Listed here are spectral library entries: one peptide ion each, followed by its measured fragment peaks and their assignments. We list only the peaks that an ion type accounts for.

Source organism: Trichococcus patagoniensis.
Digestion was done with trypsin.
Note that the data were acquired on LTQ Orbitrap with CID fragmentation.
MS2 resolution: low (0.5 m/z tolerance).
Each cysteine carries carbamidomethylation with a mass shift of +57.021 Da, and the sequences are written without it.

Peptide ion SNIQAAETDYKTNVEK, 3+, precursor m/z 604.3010
749.01(100) y13 2+
684.92(93) y12 2+
805.48(86) y14 2+
649.36(39) y11 2+
740.25(17) y13-NH3 2+ or y13-H2O 2+
537.34(16) y14 3+
314.81(10) b3
201.97(9) b2
425.92(9) b4-NH3
497.05(9) b5-NH3
613.80(6) y10 2+
549.27(5) y9 2+
442.85(3) b4
585.21(3) b6
930.03(2) b9
498.01(1) b5-NH3 iso1
ID confidence: 0.99

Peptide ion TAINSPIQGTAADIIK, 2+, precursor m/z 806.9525
1126.19(100) y11
788.42(49) y8
825.14(30) b8
1327.47(28) y13
1240.36(27) b13
680.25(24) b7-NH3
1108.40(21) b12-NH3 or y11-H2O
789.27(13) y8 iso1
558.90(10) y5
486.84(9) b5
664.20(7) y13 2+
1466.46(5) b15
1448.68(5) b15-H2O
556.07(4) a6
ID confidence: 0.99

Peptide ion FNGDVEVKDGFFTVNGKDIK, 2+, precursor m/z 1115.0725
985.73(100) b18 2+
1225.50(41) y11
1004.25(35) b9
1468.53(19) y13
1041.81(19) b19 2+ or y19 2+
898.41(17) y16 2+
1340.42(15) y12
1567.56(14) y14
1226.53(13) y11 iso1
976.33(12) a9
889.51(11) y16-H2O 2+ or b8
984.80(11) y18 2+
1208.57(9) b11 or y11-NH3
1341.49(9) y12 iso1
1469.66(9) y13 iso1
1568.60(8) y14 iso1
1021.38(8) y9
1555.48(7) b14
1854.81(7) b17
874.50(7) y8
674.30(7) y6
1969.68(7) b18
761.32(6) b7
1355.34(6) b12
1322.50(6) y12-H2O
1669.45(5) b15
1105.93(4) p-H2O 2+
987.36(4) b9-NH3
1970.76(4) b18 iso1
1696.61(4) y15
1168.63(4) y10
1556.57(4) b14 iso1
1022.47(3) y9 iso1
773.40(3) y7
1451.49(3) y13-NH3
1456.40(3) b13
560.03(3) y5
1670.49(3) b15 iso1
1450.44(3) y13-H2O
1550.60(3) y14-NH3
1538.51(3) b14-NH3
875.54(2) y8 iso1
1537.47(2) b14-H2O
1356.43(2) b12 iso1
1678.63(2) y15-H2O
1551.54(2) y14-NH3 iso1
ID confidence: 0.99

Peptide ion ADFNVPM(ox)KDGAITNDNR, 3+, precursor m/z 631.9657
619.30(100) y5
518.33(63) y4
688.69(52) b13 2+
620.12(35) y5 iso1
723.79(22) y13 2+
674.28(20) y12 2+
581.96(8) b11 2+
ID confidence: 0.99